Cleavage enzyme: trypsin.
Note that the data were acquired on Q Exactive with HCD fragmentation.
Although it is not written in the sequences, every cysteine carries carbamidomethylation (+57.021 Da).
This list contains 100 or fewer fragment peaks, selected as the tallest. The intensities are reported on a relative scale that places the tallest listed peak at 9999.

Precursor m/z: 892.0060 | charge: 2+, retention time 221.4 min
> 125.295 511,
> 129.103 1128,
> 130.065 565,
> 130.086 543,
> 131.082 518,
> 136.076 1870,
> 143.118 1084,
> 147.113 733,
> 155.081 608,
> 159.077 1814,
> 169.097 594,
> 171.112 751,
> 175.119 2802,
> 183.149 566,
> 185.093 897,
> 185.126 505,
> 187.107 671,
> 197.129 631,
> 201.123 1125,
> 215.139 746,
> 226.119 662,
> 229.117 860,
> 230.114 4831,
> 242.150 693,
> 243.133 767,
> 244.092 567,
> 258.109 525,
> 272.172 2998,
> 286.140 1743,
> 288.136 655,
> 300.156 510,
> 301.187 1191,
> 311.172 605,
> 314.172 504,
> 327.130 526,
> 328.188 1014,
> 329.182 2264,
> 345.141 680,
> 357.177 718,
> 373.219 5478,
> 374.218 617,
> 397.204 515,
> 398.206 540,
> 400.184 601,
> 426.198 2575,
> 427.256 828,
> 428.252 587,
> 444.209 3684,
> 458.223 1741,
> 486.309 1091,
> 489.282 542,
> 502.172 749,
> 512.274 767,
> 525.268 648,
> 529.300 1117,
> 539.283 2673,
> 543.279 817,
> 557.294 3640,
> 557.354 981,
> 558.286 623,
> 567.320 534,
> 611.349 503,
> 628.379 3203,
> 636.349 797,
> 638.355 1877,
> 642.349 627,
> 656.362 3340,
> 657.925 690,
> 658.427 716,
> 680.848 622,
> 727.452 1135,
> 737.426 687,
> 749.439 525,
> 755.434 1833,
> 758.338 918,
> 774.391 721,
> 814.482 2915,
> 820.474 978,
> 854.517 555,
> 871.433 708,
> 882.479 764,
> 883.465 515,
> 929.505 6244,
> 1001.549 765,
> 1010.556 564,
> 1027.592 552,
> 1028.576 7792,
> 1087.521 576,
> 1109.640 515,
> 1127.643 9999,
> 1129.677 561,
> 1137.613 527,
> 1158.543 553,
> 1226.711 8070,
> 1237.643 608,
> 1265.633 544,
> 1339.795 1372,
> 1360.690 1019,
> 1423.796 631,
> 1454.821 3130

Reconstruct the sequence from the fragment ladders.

Neutral precursor mass: 1781.997 Da, from m/z 892.0060 at charge 2+.

y ladder as read from the C-terminus, with water plus a proton (19.018) as the base:
y1 175.119: +156.101 = R
y2 272.172: +97.053 = P
y3 373.219: +101.047 = T
y4 486.309: +113.090 = L/I
y6 628.379: +142.070 = maybe A + A
y7 727.452: +99.073 = V
y8 814.482: +87.030 = S
y9 929.505: +115.023 = D
y10 1028.576: +99.071 = V
y11 1127.643: +99.067 = V
y12 1226.711: +99.068 = V
y13 1339.795: +113.084 = L/I
y14 1454.821: +115.026 = D
Remainder from the last y ion to MH+: 328.18 = an open gap

b series, N-terminal residue first, counted from a proton (1.007):
b2 159.077: +158.070 = a mass that would fit A + S, or G + T
b3 230.114: +71.037 = A
b4 329.182: +99.068 = V
b5 444.209: +115.027 = D
b6 557.294: +113.085 = L/I
b7 656.362: +99.068 = V
b8 755.434: +99.072 = V

Putting the steps together: <158.070>AVDLVVVDSV<142.070>LTPR. This is not a full sequence. Each L may be isoleucine.

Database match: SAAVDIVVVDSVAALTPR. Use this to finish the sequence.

158.070 = SA (calculated 158.069)
142.070 = AA (calculated 142.074)
Total: 1781.989 Da calculated, 1781.997 Da from the precursor.

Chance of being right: 99%
Identified fragments:
175.119 → y1
272.172 → y2
373.219 → y3
486.309 → y4
628.379 → y6
727.452 → y7
814.482 → y8
929.505 → y9
1028.576 → y10
1127.643 → y11
1226.711 → y12
1339.795 → y13
1454.821 → y14
159.077 → b2
230.114 → b3
329.182 → b4
444.209 → b5
557.294 → b6
656.362 → b7
755.434 → b8
611.349 → y6-NH3
1010.556 → y10-H2O
1109.640 → y11-H2O
311.172 → b4-H2O
426.198 → b5-H2O
539.283 → b6-H2O
638.355 → b7-H2O
737.426 → b8-H2O
1137.613 → b12-H2O
131.082 → a2
301.187 → a4
529.300 → a6
143.118 → internal AV-CO
169.097 → internal SV-H2O
171.112 → internal AV
187.107 → internal SV
197.129 → internal LT-H2O
201.123 → internal DI-CO
215.139 → internal LT
229.117 → internal DI
242.150 → internal AAV
286.140 → internal AVD
314.172 → internal VVD
328.188 → internal VDI
357.177 → internal AAVD
427.256 → internal VDIV